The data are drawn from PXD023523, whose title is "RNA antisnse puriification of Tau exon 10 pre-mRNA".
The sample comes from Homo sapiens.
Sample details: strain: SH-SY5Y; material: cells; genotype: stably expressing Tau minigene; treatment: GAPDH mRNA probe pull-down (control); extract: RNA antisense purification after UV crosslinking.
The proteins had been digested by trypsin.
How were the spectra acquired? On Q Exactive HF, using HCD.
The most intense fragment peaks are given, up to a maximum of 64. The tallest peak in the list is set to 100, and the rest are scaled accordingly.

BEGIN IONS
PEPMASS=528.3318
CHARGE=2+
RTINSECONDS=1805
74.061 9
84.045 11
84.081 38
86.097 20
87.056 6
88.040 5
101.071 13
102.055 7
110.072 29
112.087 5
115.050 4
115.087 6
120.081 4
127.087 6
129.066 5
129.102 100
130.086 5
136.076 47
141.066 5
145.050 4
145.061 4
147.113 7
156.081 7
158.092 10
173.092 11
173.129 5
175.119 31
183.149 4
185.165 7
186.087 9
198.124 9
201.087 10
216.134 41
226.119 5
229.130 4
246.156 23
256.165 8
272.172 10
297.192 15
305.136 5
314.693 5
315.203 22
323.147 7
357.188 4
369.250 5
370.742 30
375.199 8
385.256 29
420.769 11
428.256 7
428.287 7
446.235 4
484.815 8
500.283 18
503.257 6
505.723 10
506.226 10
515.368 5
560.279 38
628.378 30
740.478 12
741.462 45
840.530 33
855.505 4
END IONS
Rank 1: SKVLKDLPR
ID confidence: 99%
Runners-up: -
Formula: C47H86N14O13; Bond coverage: 8 of 8; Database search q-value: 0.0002; Protein: Pyruvate carboxylase, mitochondrial (PC, P11498); Neutral mass: 1054.649 Da
What each peak is:
175.119,y1
272.172,y2
385.256,y3
500.283,y4
628.378,y5
314.693,y5++
741.462,y6
840.530,y7
420.769,y7++
484.815,y8++
216.134,b2
315.203,b3
428.287,b4
158.092,y1-NH3
198.124,b2-H2O
297.192,b3-H2O
84.081,imm. K-NH3
86.097,imm. L/I
88.040,imm. D
112.087,imm. R-NH3